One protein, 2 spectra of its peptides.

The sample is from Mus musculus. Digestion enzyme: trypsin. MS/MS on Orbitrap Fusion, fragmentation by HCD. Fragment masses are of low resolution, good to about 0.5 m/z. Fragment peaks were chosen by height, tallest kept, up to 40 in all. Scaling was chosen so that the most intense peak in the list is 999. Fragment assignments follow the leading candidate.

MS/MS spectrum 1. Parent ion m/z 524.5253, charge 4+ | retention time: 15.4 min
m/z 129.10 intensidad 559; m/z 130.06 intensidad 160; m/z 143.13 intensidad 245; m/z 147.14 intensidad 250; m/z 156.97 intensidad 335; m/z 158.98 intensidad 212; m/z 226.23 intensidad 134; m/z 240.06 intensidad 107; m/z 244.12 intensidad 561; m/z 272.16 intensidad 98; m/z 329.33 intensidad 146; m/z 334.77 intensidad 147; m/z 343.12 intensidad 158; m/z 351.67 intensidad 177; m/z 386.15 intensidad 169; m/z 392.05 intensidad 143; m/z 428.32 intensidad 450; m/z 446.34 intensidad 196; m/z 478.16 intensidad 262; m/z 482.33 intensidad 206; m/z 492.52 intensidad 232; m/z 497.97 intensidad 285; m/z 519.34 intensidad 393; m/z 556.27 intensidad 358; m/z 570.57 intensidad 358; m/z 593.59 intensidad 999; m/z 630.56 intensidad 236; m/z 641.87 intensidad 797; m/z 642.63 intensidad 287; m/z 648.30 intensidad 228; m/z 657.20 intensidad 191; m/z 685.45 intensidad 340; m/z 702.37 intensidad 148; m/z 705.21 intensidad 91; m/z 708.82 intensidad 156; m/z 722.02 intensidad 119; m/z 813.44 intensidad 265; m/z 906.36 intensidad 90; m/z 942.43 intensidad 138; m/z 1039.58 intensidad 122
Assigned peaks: 129.10 -> y1-18, 143.13 -> a2, 147.14 -> y1, 226.23 -> y2-18, 244.12 -> y2, 343.12 -> b6^2, 386.15 -> y4, 428.32 -> b4, 556.27 -> b5, 593.59 -> y12^2, 641.87 -> y13^2, 685.45 -> b6, 705.21 -> b13^2, 813.44 -> b7
Sequence: GLRTQEQPPGSKEDSVAAPK
Confidence: 99%
Other possibilities: none in contention

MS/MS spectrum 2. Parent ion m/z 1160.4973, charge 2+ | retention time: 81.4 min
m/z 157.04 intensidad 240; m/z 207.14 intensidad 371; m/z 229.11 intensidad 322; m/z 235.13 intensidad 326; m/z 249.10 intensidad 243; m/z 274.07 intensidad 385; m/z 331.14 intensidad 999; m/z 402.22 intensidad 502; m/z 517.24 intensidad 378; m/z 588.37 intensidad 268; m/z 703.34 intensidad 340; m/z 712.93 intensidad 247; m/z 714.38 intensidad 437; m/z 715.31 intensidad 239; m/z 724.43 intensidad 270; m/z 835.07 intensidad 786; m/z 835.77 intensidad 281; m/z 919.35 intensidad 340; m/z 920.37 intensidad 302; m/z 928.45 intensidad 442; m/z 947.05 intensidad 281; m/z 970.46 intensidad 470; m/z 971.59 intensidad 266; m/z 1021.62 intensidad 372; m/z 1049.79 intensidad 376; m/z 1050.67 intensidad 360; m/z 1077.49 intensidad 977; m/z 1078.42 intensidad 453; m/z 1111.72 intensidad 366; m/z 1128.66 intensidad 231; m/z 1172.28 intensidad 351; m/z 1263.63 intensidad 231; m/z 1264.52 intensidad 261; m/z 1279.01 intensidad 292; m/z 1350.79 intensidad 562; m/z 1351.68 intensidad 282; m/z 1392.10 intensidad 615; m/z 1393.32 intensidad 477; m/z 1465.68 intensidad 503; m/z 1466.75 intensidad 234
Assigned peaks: 207.14 -> a2, 235.13 -> b2, 331.14 -> y3, 402.22 -> y4, 517.24 -> y5, 588.37 -> y6, 703.34 -> y7, 724.43 -> y14-18^2 or b7-18, 919.35 -> y9, 970.46 -> b9, 971.59 -> b9 M+1, 1077.49 -> y11, 1078.42 -> y11 M+1, 1263.63 -> y12, 1350.79 -> y13, 1351.68 -> y13 M+1, 1465.68 -> y14, 1466.75 -> y14 M+1
Sequence: SFFTDGSLDSWGTSEDADAPSK
Confidence: 99%
Other possibilities: none in contention

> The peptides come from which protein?
Rho GTPase-activating protein 23 (Arhgap23, Q69ZH9).

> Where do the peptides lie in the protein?
SFFTDGSLDSWGTSEDADAPSK (649-670), GLRTQEQPPGSKEDSVAAPK (861-880).

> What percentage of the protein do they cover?
Sequence coverage: 42/1483 residues, 3%.